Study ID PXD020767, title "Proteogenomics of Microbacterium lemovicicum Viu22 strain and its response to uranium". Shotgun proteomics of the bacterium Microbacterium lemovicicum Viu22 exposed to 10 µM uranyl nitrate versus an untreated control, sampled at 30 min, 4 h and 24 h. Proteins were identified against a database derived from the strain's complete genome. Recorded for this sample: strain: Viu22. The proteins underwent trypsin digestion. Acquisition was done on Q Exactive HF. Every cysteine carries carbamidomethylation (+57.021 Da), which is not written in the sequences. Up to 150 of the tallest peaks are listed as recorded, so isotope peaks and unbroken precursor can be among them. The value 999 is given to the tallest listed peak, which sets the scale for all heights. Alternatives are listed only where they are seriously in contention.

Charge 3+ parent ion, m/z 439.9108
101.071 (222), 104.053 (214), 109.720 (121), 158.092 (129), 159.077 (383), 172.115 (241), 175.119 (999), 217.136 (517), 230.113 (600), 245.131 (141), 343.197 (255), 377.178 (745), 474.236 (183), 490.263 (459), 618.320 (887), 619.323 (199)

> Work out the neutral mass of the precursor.
1316.711 Da; that is (m/z − 1.00728) times 3.

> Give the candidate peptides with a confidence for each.
MISAALLGALSDR, probability 0.99

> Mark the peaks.
104.053 -> imm. M, 158.092 -> y1-NH3, 159.077 -> SA internal, 175.119 -> y1, 217.136 -> a2, 230.113 -> SAA internal, 245.131 -> b2, 343.197 -> ISAA internal, 377.178 -> y3, 474.236 -> b5, 490.263 -> y4, 618.320 -> y6, 619.323 -> y6 isotope

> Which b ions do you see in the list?
b2 and b5.

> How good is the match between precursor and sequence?
Compared with the calculated m/z (439.9114), the error amounts to -1.3 ppm.